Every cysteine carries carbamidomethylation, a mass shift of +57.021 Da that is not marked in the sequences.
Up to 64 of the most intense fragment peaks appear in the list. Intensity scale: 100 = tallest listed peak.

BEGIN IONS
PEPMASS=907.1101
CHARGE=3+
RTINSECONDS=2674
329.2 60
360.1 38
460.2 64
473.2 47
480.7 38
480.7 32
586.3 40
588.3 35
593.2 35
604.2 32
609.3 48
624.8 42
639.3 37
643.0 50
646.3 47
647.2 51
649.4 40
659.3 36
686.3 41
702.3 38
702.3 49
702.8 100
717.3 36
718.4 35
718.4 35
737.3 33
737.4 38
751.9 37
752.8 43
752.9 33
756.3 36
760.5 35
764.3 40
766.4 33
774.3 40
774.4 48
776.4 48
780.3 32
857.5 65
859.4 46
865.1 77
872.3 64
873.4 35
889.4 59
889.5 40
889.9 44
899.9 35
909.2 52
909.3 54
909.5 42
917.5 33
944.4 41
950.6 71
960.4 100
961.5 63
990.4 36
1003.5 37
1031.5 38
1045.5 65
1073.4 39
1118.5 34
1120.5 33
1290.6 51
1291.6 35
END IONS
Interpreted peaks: 473.2 = y4; 717.3 = y6 +PM[Oxidation]; 774.4 = y7 +G; 889.4 = y8 +D; 960.4 = y9 +A; 1031.5 = y10 +A; 1118.5 = y11 +S; 460.2 = b4; 588.3 = b6 +GA; 659.3 = b7 +A; 1290.6 = b13; 646.3 = b13 2+; 702.8 = b14 2+ +L; 751.9 = b15 2+ +V; 961.5 = y9 isotope; 1291.6 = b13 isotope
Possible peptides:
1. NMITGAAQM[Oxidation]DGAILVVSAADGPM[Oxidation]PQTK (70%)
2. NM[Oxidation]ITGAAQMDGAILVVSAADGPM[Oxidation]PQTK (20%)
Too few site-determining ions to place the modification firmly.
Measured neutral mass: 2718.308 Da

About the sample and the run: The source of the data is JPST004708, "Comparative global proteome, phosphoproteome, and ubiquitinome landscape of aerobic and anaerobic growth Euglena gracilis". Sample origin: Euglena gracilis. Conditions of this sample: strain: NIES-48; material: cells; treatment: anaerobic (sealed, dark, no shaking, 2 days); medium: nitrogen-free modified Cramer-Myers medium pH 3.5; extract: K-epsilon-GG ubiquitin remnant peptide enrichment; method: timsTOF HT, 60 min gradient, DDA. The enzyme used for digestion was trypsin. Fragment m/z values are accurate only to about 0.5.